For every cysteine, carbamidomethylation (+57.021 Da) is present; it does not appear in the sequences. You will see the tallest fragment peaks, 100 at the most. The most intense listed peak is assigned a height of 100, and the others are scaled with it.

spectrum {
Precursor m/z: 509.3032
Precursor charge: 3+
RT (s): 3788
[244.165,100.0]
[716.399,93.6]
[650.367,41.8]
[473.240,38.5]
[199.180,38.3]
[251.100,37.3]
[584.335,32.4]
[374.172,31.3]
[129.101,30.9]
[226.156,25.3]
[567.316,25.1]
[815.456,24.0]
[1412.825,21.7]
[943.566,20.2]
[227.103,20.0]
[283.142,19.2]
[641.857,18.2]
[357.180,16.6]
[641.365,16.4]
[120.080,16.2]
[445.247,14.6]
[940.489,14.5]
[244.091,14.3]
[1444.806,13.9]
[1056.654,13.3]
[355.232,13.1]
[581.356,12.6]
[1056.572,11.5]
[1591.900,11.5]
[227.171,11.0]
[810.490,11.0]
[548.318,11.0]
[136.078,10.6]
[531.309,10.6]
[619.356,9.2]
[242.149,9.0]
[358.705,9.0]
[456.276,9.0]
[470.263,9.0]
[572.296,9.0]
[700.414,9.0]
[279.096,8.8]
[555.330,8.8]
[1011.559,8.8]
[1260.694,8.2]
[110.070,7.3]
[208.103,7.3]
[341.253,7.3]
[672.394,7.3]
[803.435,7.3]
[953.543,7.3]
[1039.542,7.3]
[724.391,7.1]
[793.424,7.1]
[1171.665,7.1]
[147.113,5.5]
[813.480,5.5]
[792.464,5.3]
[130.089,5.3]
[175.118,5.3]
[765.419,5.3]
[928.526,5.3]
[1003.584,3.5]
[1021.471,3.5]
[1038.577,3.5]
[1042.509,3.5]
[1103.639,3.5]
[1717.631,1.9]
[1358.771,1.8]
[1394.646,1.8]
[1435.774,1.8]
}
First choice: LLQDIKVPEFVPK (prob. 99%)
Modifications: none | Chemical formula: C73H120N16O19 | Monoisotopic mass: 1524.8916 Da | Backbone bonds with an ion: 10 of 12 | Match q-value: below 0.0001 | Observed mass: 1524.888 Da | Residues the ladder does not order: E9-V11
Fragment assignments:
244.165: y2
716.399: y6
650.367: y11++
473.240: internal VPEF
199.180: a2
374.172: internal PEF
129.101: y1-H2O
226.156: y2-H2O
815.456: y7
1412.825: y12
943.566: y8
227.103: internal PE
641.857: y11-NH3++
641.365: y11-H2O++
120.080: F immonium
244.091: internal QD
1056.654: y9
355.232: b3
227.171: b2
619.356: y5
242.149: internal LQ
358.705: y6++
470.263: b4
341.253: internal IKV
1171.665: y10
147.113: y1

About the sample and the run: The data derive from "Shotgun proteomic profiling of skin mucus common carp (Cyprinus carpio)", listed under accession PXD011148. Source species: Cyprinus carpio. The digest was prepared with trypsin. Instrument for these spectra: TripleTOF 5600.